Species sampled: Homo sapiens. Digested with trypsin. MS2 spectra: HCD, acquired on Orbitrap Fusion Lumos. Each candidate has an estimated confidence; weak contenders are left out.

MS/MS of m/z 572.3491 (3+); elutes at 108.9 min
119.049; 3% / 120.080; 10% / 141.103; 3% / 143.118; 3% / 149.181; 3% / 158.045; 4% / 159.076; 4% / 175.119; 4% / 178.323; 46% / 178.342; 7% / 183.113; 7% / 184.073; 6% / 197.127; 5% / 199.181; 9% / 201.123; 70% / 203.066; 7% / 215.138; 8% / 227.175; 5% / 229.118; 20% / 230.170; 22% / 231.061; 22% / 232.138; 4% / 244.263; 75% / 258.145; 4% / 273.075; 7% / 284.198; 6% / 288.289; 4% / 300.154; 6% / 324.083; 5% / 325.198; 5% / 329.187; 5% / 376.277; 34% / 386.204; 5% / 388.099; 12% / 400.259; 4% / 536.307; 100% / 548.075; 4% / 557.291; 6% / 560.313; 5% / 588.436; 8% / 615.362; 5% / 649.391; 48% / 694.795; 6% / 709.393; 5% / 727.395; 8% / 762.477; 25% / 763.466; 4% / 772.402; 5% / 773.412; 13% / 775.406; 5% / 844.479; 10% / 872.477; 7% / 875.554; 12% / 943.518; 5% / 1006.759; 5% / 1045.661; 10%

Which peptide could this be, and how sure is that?
DIASGLIGLLLIC(cam)K(tmt) (prob. 0.99)

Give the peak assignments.
y1 at 376.277; y2 at 536.307; y3 at 649.391; y3^2+ at 325.198; y4 at 762.477; y5 at 875.554; y7 at 1045.661; b2 at 229.118; b3 at 300.154; b6 at 557.291; b8 at 727.395; b8-H2O at 709.393; a2 at 201.123; AS internal at 159.076; LI-CO internal at 199.181; LI internal at 227.175; SGL internal at 258.145; GLI internal at 284.198; intact tag at 230.170

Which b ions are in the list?
b2, b3, b6 and b8.

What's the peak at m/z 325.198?
Peak m/z 325.198 -> y3^2+: the last 3 residues (ICK), charge 2+.

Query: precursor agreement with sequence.
The m/z should be 572.3495 in theory, so the error is -0.6 ppm.